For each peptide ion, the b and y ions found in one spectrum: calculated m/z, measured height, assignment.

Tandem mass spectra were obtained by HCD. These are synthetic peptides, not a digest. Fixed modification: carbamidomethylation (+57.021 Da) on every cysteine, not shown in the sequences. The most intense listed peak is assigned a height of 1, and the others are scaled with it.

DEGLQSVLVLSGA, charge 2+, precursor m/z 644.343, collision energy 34
```
147.076	0.82 <y2>
234.108	1.00 <y3>
245.077	0.62 <b2>
302.098	0.74 <b3>
347.193	0.43 <y4>
415.182	0.25 <b4>
446.261	0.12 <y5>
630.273	0.14 <b6>
729.341	0.18 <b7>
842.425	0.47 <b8>
941.494	0.19 <b9>
```

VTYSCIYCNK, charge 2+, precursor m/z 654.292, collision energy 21
```
147.113	0.09 <y1>
201.123	0.57 <b2>
261.156	0.09 <y2>
421.186	0.18 <y3>
451.219	0.13 <b4>
554.234	0.89 <y8^2>
584.250	0.45 <y4>
604.757	0.29 <y9^2>
611.249	0.06 <b5>
697.334	0.13 <y5>
724.333	0.14 <b6>
857.364	0.28 <y6>
887.397	0.06 <b7>
944.396	0.65 <y7>
1107.460	1.00 <y8>
1208.507	0.14 <y9>
```

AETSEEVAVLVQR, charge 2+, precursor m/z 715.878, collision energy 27
```
175.119	0.10 <y1>
201.087	0.35 <b2>
302.135	0.17 <b3>
303.178	0.22 <y2>
389.167	0.04 <b4>
402.246	0.33 <y3>
515.330	0.64 <y4>
518.209	0.08 <b5>
521.798	0.01 <y9^2>
565.314	0.01 <y10^2>
614.398	0.44 <y5>
615.838	0.03 <y11^2>
647.252	0.12 <b6>
680.359	0.01 <y12^2>
685.436	1.00 <y6>
746.320	0.10 <b7>
784.504	0.55 <y7>
817.357	0.12 <b8>
913.547	0.54 <y8>
916.426	0.08 <b9>
1029.510	0.04 <b10>
1042.589	0.26 <y9>
1128.578	0.01 <b11>
1129.621	0.32 <y10>
1230.669	0.19 <y11>
```

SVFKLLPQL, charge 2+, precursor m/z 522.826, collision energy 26
```
132.102	0.22 <y1>
187.108	0.56 <b2>
260.160	0.08 <y2>
357.213	0.87 <y3>
393.250	0.08 <b7^2>
575.355	0.20 <b5>
688.439	1.00 <b6>
785.492	0.15 <b7>
858.545	0.73 <y7>
913.551	0.24 <b8>
```

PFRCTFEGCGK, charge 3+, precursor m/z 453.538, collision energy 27
```
147.113	0.05 <y1>
182.586	0.01 <y3^2>
201.118	0.01 <b3^2>
204.134	0.11 <y2>
211.097	0.01 <y4^2>
245.128	0.02 <b2>
275.618	0.01 <y5^2>
281.134	0.03 <b4^2>
331.658	0.15 <b5^2>
349.152	0.02 <y6^2>
364.165	0.05 <y3>
399.676	0.01 <y7^2>
401.230	0.02 <b3>
405.192	0.08 <b6^2>
421.186	0.34 <y4>
469.713	0.11 <b7^2>
479.691	0.01 <y8^2>
498.224	0.02 <b8^2>
550.229	0.35 <y5>
557.742	0.23 <y9^2>
561.260	0.03 <b4>
578.239	0.01 <b9^2>
606.750	0.01 <b10^2>
631.276	1.00 <y10^2>
662.308	0.10 <b5>
697.297	0.10 <y6>
798.345	0.01 <y7>
809.376	0.04 <b6>
938.419	0.01 <b7>
958.376	0.01 <y8>
995.440	0.02 <b8>
```

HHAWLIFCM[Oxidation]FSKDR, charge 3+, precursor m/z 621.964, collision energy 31
```
175.119	0.70 <y1>
266.624	0.03 <b4^2>
275.125	1.00 <b2>
290.146	0.16 <y2>
323.166	0.10 <b5^2>
326.674	0.08 <y5^2>
346.162	0.18 <b3>
379.708	0.11 <b6^2>
418.241	0.17 <y3>
453.243	0.09 <b7^2>
480.207	0.27 <y7^2>
505.273	0.53 <y4>
532.242	0.35 <b4>
533.258	0.15 <b8^2>
553.742	0.36 <y8^2>
610.284	0.50 <y9^2>
645.326	0.92 <b5>
652.341	0.61 <y5>
666.826	0.12 <y10^2>
758.410	0.69 <b6>
759.865	0.29 <y11^2>
795.384	0.45 <y12^2>
799.377	0.27 <y6>
863.913	0.25 <y13^2>
905.478	0.26 <b7>
959.407	0.45 <y7>
1106.476	0.47 <y8>
1219.560	0.13 <y9>
```

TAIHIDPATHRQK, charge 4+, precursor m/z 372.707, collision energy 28
```
147.113	0.47 <y1>
173.092	0.16 <b2>
284.669	0.06 <y4^2>
335.193	0.08 <y5^2>
401.551	0.72 <y10^3>
405.219	0.04 <b11^3>
419.238	1.00 <y7^2>
423.235	0.05 <b4>
431.272	0.12 <y3>
439.246	0.20 <y11^3>
462.925	0.19 <y12^3>
476.752	0.14 <y8^2>
533.294	0.27 <y9^2>
568.331	0.11 <y4>
601.823	0.23 <y10^2>
669.379	0.13 <y5>
740.416	0.04 <y6>
837.469	0.08 <y7>
952.496	0.04 <y8>
```